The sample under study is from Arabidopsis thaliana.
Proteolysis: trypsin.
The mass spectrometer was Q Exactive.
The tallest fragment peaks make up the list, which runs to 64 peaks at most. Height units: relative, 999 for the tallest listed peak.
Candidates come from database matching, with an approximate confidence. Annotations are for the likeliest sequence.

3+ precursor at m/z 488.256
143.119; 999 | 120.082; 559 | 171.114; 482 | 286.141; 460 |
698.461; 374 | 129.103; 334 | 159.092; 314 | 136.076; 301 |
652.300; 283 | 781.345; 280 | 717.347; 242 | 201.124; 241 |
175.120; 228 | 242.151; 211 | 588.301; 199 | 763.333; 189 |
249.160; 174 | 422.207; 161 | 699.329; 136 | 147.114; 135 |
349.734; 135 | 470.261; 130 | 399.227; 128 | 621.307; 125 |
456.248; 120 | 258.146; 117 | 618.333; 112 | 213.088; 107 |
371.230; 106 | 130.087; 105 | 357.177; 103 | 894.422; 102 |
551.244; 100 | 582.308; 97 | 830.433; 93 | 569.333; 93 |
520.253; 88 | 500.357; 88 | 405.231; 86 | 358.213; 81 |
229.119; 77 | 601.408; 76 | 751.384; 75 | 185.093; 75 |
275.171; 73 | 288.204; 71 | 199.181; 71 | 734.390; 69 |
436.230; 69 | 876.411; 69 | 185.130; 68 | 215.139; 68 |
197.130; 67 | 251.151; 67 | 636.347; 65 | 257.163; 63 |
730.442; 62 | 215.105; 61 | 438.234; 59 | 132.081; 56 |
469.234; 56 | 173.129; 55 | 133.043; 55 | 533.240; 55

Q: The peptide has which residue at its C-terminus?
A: Lysine, i.e. K.

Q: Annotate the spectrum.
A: 129.103 (y1-H2O), 130.087 (y1-NH3), 143.119 (a2), 147.114 (y1), 171.114 (b2), 242.151 (b3), 257.163 (y2-H2O), 258.146 (y2-NH3), 275.171 (y2), 286.141 (internal AVD), 358.213 (y3-CH4SO), 399.227 (internal LAVD), 422.207 (y3), 438.234 (b5-H2O), 456.248 (b5), 533.240 (y4-H2O), 551.244 (y4), 569.333 (b6), 588.301 (y5-CH4SO), 652.300 (y5), 717.347 (y6-CH4SO), 763.333 (y6-H2O), 781.345 (y6), 830.433 (y7-CH4SO), 876.411 (y7-H2O), 894.422 (y7)

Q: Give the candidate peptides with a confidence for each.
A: GLAVDIIETEM(ox)QK
Match probability: 0.99

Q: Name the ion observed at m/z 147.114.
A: The ion observed at m/z 147.114 is y1. It represents the last residue (K), charge 1+.

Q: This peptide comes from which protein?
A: Oil body-associated protein 2A (OBAP2A, Q941A4), residues 230 to 242; number of other genes with the same peptide: 1.

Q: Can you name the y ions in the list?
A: y1, y2, y3, y4, y5, y6 and y7.

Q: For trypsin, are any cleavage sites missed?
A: No.